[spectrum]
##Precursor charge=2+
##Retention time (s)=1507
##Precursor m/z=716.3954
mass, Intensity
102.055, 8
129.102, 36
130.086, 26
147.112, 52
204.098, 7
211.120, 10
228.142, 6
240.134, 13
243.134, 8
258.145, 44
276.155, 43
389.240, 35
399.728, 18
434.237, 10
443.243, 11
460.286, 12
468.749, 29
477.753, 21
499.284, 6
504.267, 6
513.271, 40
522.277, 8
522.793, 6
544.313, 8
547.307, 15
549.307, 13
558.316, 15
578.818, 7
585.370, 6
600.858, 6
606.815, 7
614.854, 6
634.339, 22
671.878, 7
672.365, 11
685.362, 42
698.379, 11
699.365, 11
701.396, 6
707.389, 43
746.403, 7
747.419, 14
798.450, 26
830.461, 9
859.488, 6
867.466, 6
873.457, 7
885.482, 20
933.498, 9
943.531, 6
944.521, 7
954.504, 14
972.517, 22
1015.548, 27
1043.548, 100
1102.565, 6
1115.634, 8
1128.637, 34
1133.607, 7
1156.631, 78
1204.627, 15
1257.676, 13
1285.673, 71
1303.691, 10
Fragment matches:
y1 147.112
y2 276.155
y3 389.240
y5 547.307
y6 634.339
y7 747.419
y9 933.498
y11 1133.607
y12 1204.627
b2 228.142
b7 685.362
b8 798.450
b8++ 399.728
b9 885.482
b9++ 443.243
b10 972.517
b11 1043.548
b11++ 522.277
b12 1156.631
b12++ 578.818
b13 1285.673
y1-H2O 129.102
y1-NH3 130.086
y2-H2O 258.145
y13-H2O++ 671.878
y13-NH3++ 672.365
b2-NH3 211.120
b9-H2O 867.466
b9-H2O++ 434.237
b10-H2O 954.504
b10-H2O++ 477.753
b11-H2O++ 513.271
a10 944.521
a11 1015.548
a12 1128.637
a13 1257.676
precursor-H2O++ 707.389
internal EI 243.134
imm. E 102.055
Call: ARASLGEISSALEK
Probability correct: 0.99
Error: +2.3 ppm
Explained intensity: 81%
Cleavages seen: 10 of 13
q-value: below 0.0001
Taxon: Akkermansia muciniphila
Observed mass: 1430.776 Da
Residues whose order the peaks leave open: A1-R2, S4-L5, G6-E7

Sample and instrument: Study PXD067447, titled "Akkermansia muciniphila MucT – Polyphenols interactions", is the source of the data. Sampled organism(s): Akkermansia muciniphila ATCC BAA-835. Recorded for this sample: strain: MucT (ATCC BAA-835); material: cells; medium: basal medium; treatment: vehicle control; time: 21 h. The proteins underwent trypsin digestion. How were the spectra acquired? On Orbitrap Exploris 480, using HCD.